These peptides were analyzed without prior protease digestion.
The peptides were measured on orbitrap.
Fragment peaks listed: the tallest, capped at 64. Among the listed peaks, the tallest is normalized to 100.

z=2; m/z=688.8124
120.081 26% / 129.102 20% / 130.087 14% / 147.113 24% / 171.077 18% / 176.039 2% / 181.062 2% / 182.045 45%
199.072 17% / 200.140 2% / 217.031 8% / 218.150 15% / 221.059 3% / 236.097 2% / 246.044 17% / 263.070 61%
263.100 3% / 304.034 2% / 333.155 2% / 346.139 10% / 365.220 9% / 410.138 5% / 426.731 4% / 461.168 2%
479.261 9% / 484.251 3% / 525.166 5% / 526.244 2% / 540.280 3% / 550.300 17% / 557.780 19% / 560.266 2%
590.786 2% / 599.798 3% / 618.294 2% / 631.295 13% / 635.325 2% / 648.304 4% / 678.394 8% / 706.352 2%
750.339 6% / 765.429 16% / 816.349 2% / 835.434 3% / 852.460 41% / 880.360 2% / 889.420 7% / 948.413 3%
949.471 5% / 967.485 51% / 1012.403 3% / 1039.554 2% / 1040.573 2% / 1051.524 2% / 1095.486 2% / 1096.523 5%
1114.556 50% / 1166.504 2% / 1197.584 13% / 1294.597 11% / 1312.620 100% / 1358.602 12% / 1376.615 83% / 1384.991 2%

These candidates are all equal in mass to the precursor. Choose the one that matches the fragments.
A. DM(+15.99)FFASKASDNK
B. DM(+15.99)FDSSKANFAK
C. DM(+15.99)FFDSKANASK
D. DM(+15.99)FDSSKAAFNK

Select B (DM(+15.99)FDSSKANFAK). A count of matched b and y ions gives 8 for A, 18 for B, 8 for C and 15 for D.

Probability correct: 99%
Identified fragments:
ion	m/z
y1	147.113
y2	218.150
y3	365.220
y4	479.261
y5	550.300
y6	678.394
y7	765.429
y8	852.460
y8^2+	426.731
y9	967.485
y9^2+	484.251
y10	1114.556
y10^2+	557.780
y11^2+	631.295
b2	263.070
b3	410.138
b4	525.166
b9	1012.403
y1-H2O	129.102
y1-NH3	130.087
y2-H2O	200.140
y8-NH3	835.434
y9-H2O	949.471
y11-CH4SO	1197.584
b2-CH4SO	199.072
b3-CH4SO	346.139
b4-CH4SO	461.168
b8-H2O	880.360
b9-CH4SO	948.413
precursor	1376.615
internal-ANF	333.155
imm. F	120.081